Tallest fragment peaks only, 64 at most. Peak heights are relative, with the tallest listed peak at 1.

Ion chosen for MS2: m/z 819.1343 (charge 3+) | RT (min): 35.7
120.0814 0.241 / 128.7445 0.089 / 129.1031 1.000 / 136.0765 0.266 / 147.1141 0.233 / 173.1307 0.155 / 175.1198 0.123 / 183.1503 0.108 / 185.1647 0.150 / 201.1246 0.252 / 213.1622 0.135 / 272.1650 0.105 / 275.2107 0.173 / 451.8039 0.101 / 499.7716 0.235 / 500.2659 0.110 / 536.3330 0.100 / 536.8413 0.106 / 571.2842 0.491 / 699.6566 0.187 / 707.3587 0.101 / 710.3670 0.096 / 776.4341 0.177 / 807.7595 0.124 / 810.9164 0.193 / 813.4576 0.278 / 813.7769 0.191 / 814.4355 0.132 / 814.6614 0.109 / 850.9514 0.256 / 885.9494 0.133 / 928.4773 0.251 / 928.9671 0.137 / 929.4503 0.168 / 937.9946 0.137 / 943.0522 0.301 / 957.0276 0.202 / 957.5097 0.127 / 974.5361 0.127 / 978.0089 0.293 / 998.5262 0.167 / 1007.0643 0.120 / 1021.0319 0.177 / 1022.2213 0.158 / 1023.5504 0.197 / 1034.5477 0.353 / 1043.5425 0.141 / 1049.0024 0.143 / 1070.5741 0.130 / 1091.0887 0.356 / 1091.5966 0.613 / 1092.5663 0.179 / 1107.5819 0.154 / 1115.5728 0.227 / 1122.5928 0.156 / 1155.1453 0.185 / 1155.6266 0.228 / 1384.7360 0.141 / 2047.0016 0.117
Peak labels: 120.0814 is imm F | 129.1031 is y1-H2O | 147.1141 is y1 | 275.2107 is y2 | 536.3330 is y9^2 | 571.2842 is b5 | 813.4576 is precursor-NH3^3 | 928.4773 is b16^2 | 943.0522 is y16^2 | 978.0089 is b17^2 | 1023.5504 is b9 | 1034.5477 is b18^2 | 1091.0887 is b19^2 | 1091.5966 is b19^2 isotope | 1155.1453 is b20^2 | 1384.7360 is b12
Potential peptides:
  IREGDPLEIFVDREGEVILKK (prob. 90%)
Modified residues: none; Elemental formula: C110H183N29O34; Monoisotopic mass: 2454.3482 Da; Error: +13.4 ppm; Share of listed intensity explained: 44%; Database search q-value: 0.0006; Protein match: Stage V sporulation protein T (DEACI_0532, A0A8S0W1U2); Protein's organism: Acididesulfobacillus acetoxydans; Precursor neutral mass: 2454.381 Da

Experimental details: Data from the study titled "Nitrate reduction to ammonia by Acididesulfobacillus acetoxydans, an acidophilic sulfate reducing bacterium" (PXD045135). Taxon: Acididesulfobacillus acetoxydans. Conditions of this sample: strain: DSM 29876; material: cells; medium: anoxic basal medium with glycerol and yeast extract; time: mid-exponential phase; treatment: nitrate as electron acceptor (20 mM nitrate). Proteins were subjected to digestion with trypsin. Mass spectrometer Orbitrap Exploris 480, fragmentation HCD.